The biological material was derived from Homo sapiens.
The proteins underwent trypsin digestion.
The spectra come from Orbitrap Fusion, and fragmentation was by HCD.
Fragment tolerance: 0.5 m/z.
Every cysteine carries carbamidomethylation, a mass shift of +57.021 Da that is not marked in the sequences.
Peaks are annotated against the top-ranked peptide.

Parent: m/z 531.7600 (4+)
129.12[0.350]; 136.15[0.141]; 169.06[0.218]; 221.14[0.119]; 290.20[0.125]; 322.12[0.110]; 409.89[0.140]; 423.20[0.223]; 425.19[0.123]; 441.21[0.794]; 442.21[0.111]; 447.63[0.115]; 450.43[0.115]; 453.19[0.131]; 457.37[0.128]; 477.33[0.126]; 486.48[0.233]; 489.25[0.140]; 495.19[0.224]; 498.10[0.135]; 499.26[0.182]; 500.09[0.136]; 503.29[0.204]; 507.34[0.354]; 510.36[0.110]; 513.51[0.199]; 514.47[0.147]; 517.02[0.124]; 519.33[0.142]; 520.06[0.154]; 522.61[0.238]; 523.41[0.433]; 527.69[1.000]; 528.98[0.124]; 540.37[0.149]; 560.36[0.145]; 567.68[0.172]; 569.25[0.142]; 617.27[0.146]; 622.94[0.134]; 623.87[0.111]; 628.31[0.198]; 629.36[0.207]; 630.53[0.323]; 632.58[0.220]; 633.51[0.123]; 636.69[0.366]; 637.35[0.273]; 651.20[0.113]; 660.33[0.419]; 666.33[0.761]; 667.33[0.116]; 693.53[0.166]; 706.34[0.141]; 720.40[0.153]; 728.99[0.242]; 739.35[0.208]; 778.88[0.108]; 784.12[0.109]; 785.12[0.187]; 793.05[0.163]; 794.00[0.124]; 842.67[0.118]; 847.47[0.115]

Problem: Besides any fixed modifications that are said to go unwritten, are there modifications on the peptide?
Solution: No modification to report.

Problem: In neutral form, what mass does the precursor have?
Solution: The calculation (m/z − 1.00728) × 4 returns 2123.011 Da.

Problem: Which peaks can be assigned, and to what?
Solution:
y2++	129.12
y4+	441.21
y5+	540.37
y7+	739.35
y9++	495.19
y17+++	666.33
b5+	569.25
b10++	636.69
b11++	693.53
b12++	728.99
b13++	793.05
b4-NH3+ or y4-H2O+	423.20
Imm-Y	136.15
y4+ isotope	442.21

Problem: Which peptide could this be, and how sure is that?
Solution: KPVDEYKDCHLAQVPSHT
Certainty: confident, 99%

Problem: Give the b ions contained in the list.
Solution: b5, b10, b11, b12 and b13.

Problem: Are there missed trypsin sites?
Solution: 1 missed: after K7.